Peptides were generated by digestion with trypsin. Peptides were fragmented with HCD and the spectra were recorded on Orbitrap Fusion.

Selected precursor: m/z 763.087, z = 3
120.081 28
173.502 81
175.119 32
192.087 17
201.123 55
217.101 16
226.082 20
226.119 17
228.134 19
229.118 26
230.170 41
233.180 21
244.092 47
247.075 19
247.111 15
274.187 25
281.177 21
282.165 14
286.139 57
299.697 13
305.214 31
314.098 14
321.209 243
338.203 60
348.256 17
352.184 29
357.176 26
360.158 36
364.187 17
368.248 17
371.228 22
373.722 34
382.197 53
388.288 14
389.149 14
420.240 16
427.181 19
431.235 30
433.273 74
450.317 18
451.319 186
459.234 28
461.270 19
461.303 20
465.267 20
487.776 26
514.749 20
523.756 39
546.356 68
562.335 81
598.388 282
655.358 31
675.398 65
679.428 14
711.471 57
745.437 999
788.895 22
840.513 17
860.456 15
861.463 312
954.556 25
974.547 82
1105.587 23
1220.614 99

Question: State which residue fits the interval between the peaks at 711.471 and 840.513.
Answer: The observed gap, 129.042, agrees with the residue mass of glutamate (E), 129.043.

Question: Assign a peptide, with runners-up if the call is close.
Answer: (+304.21)-QLEADIMDINEIFK(+304.21), probability 99%

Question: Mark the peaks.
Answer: 120.081: imm F | 299.697: y2²⁺ | 305.214: cleaved tag | 357.176: internal-INE | 360.158: internal-DIM | 433.273: b1 | 451.319: y1 | 546.356: b2 | 598.388: y2 | 675.398: b3 | 711.471: y3 | 840.513: y4 | 861.463: b5 | 954.556: y5 | 974.547: b6 | 1105.587: b7 | 1220.614: b8

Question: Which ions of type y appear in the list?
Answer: y1, y2, y3, y4 and y5.

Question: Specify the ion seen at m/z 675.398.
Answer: m/z: 675.398 | Ion: b3 | Description: the first 3 residues (QLE), charge 1+

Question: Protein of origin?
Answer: Syntaxin-7 (Stx7, O70257), residues 177 to 190.

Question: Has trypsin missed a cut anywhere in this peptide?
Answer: None present.